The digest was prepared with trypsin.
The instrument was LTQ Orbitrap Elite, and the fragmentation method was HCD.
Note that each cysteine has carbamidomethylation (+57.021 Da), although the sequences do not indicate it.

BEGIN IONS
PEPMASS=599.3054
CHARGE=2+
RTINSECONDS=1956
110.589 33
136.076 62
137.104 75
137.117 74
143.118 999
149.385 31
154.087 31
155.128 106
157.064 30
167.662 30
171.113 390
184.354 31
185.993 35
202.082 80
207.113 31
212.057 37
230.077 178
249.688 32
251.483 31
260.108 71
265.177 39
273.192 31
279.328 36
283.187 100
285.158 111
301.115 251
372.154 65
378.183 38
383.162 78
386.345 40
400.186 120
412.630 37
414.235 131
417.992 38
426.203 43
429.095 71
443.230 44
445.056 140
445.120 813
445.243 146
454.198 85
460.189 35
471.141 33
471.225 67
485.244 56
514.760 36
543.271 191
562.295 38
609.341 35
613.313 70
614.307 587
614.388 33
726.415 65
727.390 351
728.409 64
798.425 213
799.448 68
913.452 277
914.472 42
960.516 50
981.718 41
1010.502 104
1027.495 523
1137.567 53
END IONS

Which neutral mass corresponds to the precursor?
1196.596 Da, from (m/z − 1.00728) × 2.

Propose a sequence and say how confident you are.
1) AVNDAIAEMQK[+8.0142], probability 99%

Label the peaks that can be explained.
m/z 155.13: y1
m/z 283.19: y2
m/z 543.27: y4
m/z 614.31: y5
m/z 727.39: y6
m/z 798.43: y7
m/z 913.45: y8
m/z 1027.50: y9
m/z 171.11: b2
m/z 285.16: b3
m/z 400.19: b4
m/z 471.23: b5
m/z 137.12: y1-H2O
m/z 265.18: y2-H2O
m/z 383.16: b4-NH3
m/z 454.20: b5-NH3
m/z 143.12: a2
m/z 202.08: ND-CO internal
m/z 230.08: ND internal
m/z 260.11: MQ internal
m/z 301.12: NDA internal
m/z 460.19: AEMQ internal